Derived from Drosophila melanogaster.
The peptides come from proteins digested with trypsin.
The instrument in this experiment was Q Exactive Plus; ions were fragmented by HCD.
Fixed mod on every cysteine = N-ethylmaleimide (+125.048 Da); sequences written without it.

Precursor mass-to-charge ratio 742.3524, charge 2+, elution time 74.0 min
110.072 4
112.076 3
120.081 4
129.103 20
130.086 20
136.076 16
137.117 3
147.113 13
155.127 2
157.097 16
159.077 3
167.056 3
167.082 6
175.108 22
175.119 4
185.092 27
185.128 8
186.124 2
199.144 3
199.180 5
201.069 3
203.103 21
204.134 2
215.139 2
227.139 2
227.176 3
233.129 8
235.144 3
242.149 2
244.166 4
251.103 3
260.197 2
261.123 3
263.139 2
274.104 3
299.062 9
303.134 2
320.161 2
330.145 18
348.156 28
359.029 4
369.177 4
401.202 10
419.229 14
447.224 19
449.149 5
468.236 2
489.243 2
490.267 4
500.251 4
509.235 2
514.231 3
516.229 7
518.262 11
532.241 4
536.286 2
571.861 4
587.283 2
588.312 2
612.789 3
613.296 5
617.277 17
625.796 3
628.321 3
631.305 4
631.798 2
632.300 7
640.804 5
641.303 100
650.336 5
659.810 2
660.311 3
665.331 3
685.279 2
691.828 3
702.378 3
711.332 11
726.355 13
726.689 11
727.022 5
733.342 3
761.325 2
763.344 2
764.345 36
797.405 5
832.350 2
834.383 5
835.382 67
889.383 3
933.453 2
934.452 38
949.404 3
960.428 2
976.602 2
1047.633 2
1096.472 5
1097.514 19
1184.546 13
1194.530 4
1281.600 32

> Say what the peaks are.
185.128 → y1 +R(+10)
401.202 → y3 +SE
516.229 → y4 +D
617.277 → y5 +T
764.345 → y6 +F
835.382 → y7 +A
934.452 → y8 +V
1097.514 → y9 +Y
1184.546 → y10 +S
1281.600 → y11 +P
641.303 → y11++
691.828 → y12++ +T
203.103 → b2 +TT
632.300 → y11-H2O++
185.092 → b2-H2O
369.177 → b4-H2O
532.241 → b5-H2O
631.305 → b6-H2O
175.108 → a2
733.342 → precursor-H2O++
235.144 → int. YV-CO
251.103 → int. SY
263.139 → int. YV
320.161 → int. AFT
330.145 → int. PSY-H2O
348.156 → int. PSY
419.229 → int. VAFT
447.224 → int. PSYV
518.262 → int. PSYVA
665.331 → int. PSYVAF
120.081 → immonium F
136.076 → immonium Y

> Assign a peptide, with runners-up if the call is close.
TTPSYVAFTDSER(+10)
Probability: 99%
Could also be: none

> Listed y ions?
y1, y3, y4, y5, y6, y7, y8, y9, y10, y11 and y12.